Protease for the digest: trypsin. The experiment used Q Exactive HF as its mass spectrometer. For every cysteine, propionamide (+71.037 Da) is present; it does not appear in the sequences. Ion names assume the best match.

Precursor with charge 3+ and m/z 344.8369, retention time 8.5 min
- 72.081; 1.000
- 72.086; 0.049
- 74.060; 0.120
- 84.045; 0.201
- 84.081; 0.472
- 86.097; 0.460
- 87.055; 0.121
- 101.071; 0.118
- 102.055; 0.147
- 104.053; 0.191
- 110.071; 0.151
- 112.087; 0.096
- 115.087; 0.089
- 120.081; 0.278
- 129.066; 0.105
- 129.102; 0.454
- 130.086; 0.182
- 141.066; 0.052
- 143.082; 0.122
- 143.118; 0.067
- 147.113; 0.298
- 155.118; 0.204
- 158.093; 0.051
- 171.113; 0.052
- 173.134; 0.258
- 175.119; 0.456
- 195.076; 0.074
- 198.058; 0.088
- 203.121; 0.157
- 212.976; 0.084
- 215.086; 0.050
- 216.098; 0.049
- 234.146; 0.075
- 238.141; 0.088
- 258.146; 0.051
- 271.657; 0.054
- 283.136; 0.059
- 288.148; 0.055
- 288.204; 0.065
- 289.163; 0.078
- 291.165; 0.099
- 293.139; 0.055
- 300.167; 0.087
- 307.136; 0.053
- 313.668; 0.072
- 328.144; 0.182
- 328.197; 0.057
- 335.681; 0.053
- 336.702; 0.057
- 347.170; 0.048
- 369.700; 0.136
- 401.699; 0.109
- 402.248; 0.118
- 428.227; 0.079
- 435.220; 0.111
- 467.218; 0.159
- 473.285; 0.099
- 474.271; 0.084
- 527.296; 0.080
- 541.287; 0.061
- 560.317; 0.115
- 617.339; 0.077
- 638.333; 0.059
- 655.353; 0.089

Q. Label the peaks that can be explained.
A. [(147.113, "y1+"), (74.060, "y1++"), (234.146, "y2+"), (291.165, "y3+"), (428.227, "y4+"), (527.296, "y5+"), (655.353, "y6+"), (401.699, "y7++"), (467.218, "y8++"), (129.102, "y1-H2O+"), (130.086, "y1-NH3+"), (638.333, "y6-NH3+"), (369.700, "y7-CH4SO++"), (435.220, "y8-CH4SO++"), (203.121, "a2+"), (72.081, "V immonium"), (84.045, "Q-NH3 immonium"), (84.081, "K-NH3 immonium"), (101.071, "Q immonium"), (104.053, "M immonium"), (110.071, "H immonium")]

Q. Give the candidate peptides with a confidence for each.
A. VMM[Oxidation]QVHGSK (confidence 98%)

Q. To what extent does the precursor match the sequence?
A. Calculated m/z 344.8370 implies an error of -0.3 ppm.

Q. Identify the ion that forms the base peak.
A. The peak at m/z 72.081 comes from V immonium, that is, the immonium ion of valine.